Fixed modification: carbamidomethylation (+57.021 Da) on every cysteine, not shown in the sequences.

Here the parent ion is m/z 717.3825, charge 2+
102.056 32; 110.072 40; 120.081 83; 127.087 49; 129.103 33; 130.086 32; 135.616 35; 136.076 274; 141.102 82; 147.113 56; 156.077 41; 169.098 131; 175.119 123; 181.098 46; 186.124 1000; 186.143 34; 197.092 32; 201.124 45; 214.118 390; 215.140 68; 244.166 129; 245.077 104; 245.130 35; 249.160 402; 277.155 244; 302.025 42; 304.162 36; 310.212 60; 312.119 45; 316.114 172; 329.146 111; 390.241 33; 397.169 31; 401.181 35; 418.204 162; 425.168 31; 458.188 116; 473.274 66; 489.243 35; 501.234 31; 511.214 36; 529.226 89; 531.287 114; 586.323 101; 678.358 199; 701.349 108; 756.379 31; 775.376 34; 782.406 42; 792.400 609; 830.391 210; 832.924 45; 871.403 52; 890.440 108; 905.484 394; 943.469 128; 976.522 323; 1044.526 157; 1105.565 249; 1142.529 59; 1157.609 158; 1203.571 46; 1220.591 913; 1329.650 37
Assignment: YILTIEN[+0.9840]GVGEPK
ID confidence: high, 99%
Alternative assignments: none in contention
PTMs: deamidation on N7
Elemental formula: C65H104N14O22
Calculated mass: 1432.7450 Da
Precursor mass error: +3.8 ppm
Protein match: Titin (TTN, Q8WZ42)
Species: Homo sapiens
Residues whose order the peaks leave open: Y1-I2, G8-E11
Fragment assignments: 147.113 -> y1, 244.166 -> y2, 586.323 -> y6, 701.349 -> y7, 830.391 -> y8, 943.469 -> y9, 1044.526 -> y10, 1157.609 -> y11, 277.155 -> b2, 390.241 -> b3, 129.103 -> y1-H2O, 130.086 -> y1-NH3, 473.274 -> b4-H2O, 249.160 -> a2, 214.118 -> GVG internal, 329.146 -> N[+0.9840]GVG internal, 102.056 -> imm. E, 136.076 -> imm. Y

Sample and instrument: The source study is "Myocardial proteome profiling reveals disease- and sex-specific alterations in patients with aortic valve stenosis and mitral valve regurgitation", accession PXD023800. The sample was taken from Homo sapiens. Recorded for this sample: run type: pooled QC; method: Q Exactive HF-X, label-free data-dependent acquisition, unfractionated. Enzyme used for proteolysis: trypsin. The fragments were produced by HCD.